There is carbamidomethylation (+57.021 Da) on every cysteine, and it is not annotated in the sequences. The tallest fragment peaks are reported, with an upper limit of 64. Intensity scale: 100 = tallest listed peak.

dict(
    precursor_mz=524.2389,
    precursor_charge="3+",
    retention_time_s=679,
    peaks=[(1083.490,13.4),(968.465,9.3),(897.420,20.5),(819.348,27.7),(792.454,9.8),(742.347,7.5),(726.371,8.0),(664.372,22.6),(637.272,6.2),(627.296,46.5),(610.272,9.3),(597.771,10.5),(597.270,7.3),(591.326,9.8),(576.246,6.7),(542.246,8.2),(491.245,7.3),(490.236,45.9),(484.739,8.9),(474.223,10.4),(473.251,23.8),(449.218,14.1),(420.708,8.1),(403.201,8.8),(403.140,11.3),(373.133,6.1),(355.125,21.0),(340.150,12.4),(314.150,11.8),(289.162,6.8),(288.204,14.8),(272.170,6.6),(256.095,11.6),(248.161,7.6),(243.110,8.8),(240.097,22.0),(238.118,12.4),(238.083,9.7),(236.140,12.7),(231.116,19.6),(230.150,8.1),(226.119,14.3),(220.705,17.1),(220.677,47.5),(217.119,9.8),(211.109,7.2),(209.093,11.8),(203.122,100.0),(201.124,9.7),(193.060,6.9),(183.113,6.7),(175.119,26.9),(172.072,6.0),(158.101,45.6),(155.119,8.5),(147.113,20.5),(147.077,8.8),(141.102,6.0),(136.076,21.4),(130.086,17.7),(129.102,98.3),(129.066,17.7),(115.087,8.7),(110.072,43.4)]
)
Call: MVEQDAGNVHSNNR
How sure: 99%
Lower-ranked matches: none
PTMs: none
Theoretical neutral mass: 1569.6954 Da
Intensity explained: 42%
Source protein: Uncharacterized protein (PF3D7_1014900, Q8IJP6)
Measured neutral mass: 1569.695 Da
Fragment assignments: {"a2": 203.12, "y5": 627.30, "y4": 490.24, "H immonium": 110.07, "y1": 175.12, "EQD-H2O internal": 355.13, "y8": 897.42, "b2": 231.12, "y8(2+)": 449.22, "y10": 1083.49, "y5(2+)": 314.15, "y11-NH3(2+)": 597.77, "y9": 968.47, "y5-NH3": 610.27, "y9(2+)": 484.74, "y3": 403.20, "AGN internal": 243.11, "y10(2+)": 542.25, "y7(2+)": 420.71, "y6": 726.37, "y11-H2O(2+)": 597.27, "y2": 289.16, "b11-NH3(2+)": 576.25, "EQD internal": 373.13}

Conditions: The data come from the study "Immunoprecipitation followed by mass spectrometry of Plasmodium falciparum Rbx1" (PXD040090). Species of origin: Plasmodium falciparum 3D7. Conditions of this sample: genotype: episomal PfRbx1-myc expression; treatment: Myc-Trap immunoprecipitation; extract: anti-Myc immunoprecipitate eluate. The proteins underwent trypsin digestion. Which instrument and fragmentation? Q Exactive HF and HCD.